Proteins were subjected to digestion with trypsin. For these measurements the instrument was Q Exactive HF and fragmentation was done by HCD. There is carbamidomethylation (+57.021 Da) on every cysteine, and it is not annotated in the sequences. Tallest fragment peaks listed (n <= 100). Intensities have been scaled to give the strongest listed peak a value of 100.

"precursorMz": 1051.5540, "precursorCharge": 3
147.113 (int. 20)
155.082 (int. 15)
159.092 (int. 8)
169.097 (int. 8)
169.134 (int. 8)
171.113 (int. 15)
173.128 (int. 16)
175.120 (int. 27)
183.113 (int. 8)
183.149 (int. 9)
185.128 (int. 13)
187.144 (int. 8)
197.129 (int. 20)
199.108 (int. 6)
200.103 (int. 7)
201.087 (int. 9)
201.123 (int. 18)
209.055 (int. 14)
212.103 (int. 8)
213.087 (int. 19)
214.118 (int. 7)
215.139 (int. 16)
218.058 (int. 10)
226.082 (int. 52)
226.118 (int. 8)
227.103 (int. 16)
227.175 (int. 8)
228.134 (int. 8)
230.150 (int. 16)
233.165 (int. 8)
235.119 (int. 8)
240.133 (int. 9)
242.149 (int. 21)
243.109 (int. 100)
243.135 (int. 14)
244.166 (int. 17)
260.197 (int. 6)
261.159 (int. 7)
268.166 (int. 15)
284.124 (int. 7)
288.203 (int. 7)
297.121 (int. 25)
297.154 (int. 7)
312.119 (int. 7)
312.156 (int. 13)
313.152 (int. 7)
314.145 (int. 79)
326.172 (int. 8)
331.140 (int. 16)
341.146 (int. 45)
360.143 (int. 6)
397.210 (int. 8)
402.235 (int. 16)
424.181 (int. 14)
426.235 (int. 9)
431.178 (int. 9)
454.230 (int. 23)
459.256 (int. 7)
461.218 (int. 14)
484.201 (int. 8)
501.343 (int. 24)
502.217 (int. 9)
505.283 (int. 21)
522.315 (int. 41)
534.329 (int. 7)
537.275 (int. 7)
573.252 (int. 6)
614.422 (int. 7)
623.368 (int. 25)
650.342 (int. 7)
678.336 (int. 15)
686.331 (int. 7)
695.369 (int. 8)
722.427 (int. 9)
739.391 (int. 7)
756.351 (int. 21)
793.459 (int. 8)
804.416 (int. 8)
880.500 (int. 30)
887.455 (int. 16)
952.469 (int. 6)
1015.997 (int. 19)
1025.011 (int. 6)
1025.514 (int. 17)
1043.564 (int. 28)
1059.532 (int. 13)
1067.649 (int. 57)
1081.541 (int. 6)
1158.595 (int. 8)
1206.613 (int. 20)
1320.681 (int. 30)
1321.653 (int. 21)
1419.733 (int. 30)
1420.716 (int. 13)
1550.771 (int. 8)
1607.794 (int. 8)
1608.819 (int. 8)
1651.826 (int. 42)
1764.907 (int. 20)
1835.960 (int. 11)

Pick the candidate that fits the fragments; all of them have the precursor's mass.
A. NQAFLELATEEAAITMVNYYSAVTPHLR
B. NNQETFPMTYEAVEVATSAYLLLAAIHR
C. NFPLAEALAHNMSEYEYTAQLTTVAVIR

(A)
Series b and y, matched ions: 19 for A, 1 for B and 2 for C.

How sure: 90%
Marked peaks: 175.120 [y1]; 288.203 [y2]; 522.315 [y4]; 623.368 [y5]; 722.427 [y6]; 793.459 [y7]; 880.500 [y8]; 1043.564 [y9]; 1206.613 [y10]; 1320.681 [y11]; 1419.733 [y12]; 1550.771 [y13]; 1651.826 [y14]; 1764.907 [y15]; 1835.960 [y16]; 243.109 [b2]; 314.145 [b3]; 461.218 [b4]; 887.455 [b8]; 505.283 [y4-NH3]; 226.082 [b2-NH3]; 297.121 [b3-NH3]; 171.113 [internal AV]; 173.128 [internal VT-CO]; 183.113 [internal VT-H2O]; 185.128 [internal LA]; 187.144 [internal IT-CO]; 197.129 [internal IT-H2O]; 199.108 [internal TP]; 200.103 [internal QA]; 201.087 [internal EA]; 201.123 [internal VT]; 214.118 [internal VN]; 215.139 [internal IT]; 233.165 [internal FL-CO]; 235.119 [internal PH]; 243.135 [internal LE]; 261.159 [internal FL]; 431.178 [internal ATEE]